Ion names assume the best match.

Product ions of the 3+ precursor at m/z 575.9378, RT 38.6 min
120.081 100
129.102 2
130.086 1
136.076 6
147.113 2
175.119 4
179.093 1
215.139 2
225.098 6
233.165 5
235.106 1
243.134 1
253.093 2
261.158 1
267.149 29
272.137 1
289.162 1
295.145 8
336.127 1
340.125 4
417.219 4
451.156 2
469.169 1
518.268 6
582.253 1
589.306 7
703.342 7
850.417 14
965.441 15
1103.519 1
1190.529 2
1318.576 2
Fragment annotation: y1 (175.119), y2 (289.162), y3 (417.219), y4 (518.268), y5 (589.306), y6 (703.342), y7 (850.417), y8 (965.441), y11 (1318.576), b2 (295.145), y2-17 (272.137), b10-18 (1190.529), a2 (267.149), int IE-28 (215.139), int SH (225.098), int FI-28 (233.165), int IE (243.134), int HD (253.093), int FI (261.158), int SHD (340.125), int ESHD (469.169), immonium F (120.081)
Call: FFIESHDFNATQNR
Assignment confidence: secure
Alternative assignments: -
Modified residues: none
Formula: C77H108N22O24
Calculated mass: 1724.7907 Da
Error: +0.5 ppm
Share of listed intensity explained: 92%
Backbone bonds with an ion: 10 of 13
Source protein: Peptidyl-tRNA hydrolase (pth, Q9ZJC3)
Protein's organism: Helicobacter pylori

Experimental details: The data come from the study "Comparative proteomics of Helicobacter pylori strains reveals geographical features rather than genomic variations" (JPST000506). Sample conditions: organism: Helicobacter pylori. Digestion was done with trypsin.